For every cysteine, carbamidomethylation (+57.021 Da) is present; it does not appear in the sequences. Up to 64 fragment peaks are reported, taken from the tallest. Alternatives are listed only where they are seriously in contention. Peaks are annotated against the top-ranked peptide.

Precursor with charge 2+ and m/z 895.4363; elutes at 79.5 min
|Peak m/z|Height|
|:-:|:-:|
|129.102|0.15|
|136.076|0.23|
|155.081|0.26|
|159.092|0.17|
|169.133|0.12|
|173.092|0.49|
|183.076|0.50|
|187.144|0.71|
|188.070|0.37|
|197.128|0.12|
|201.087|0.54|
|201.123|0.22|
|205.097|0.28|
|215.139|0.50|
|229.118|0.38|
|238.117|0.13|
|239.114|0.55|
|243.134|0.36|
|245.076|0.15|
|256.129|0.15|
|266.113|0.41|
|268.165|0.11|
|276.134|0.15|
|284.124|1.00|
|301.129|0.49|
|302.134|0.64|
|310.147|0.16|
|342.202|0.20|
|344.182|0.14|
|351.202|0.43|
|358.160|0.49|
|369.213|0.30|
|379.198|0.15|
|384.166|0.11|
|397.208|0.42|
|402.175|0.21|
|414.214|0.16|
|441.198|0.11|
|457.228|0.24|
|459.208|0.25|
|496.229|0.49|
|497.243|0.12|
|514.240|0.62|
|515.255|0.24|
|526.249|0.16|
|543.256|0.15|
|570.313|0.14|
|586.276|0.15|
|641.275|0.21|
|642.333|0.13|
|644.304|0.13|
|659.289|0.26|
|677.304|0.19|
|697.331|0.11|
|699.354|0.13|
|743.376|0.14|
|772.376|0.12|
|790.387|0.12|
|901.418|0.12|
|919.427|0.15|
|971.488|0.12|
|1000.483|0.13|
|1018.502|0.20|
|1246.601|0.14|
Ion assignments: 205.10 [y1 +W], 276.13 [y2 +A], 514.24 [y4 +HT], 677.30 [y5 +Y], 790.39 [y6 +L], 919.43 [y7 +E], 1018.50 [y8 +V], 1246.60 [y10 +DI], 201.09 [b2 +EA], 302.13 [b3 +T], 659.29 [b6 +LED], 772.38 [b7 +I], 1000.48 [b9 +VE], 496.23 [y4-H2O], 901.42 [y7-H2O], 183.08 [b2-H2O], 284.12 [b3-H2O], 397.21 [b4-H2O], 526.25 [b5-H2O], 641.28 [b6-H2O], 173.09 [a2], 187.14 [int TL-CO], 197.13 [int TL-H2O], 201.12 [int DI-CO], 215.14 [int TL], 229.12 [int DI], 239.11 [int HT], 243.13 [int LE], 245.08 [int ED], 301.13 [int YH], 342.20 [int IVE], 344.18 [int TLE], 358.16 [int LED], 384.17 [int YHT-H2O], 402.18 [int YHT], 414.21 [int LYH], 457.23 [int EDIV], 459.21 [int TLED], 543.26 [int ELYH], 136.08 [Y immonium], 159.09 [W immonium]
Possible identities: {"EATLEDIVELYHTAW": 0.99}
Modifications: none
Formula: C82H120N18O27
Mass error: +0.6 ppm
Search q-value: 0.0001
From protein: Lactaldehyde reductase (fucO, P0A9S2)
Protein's organism: Escherichia coli
Measured neutral mass: 1788.858 Da
Order taken from the database: E1-A2, L4-E5, H12-T13

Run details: The sample was prepared from Escherichia coli. Protein cleavage by trypsin. Setup: Q Exactive, HCD.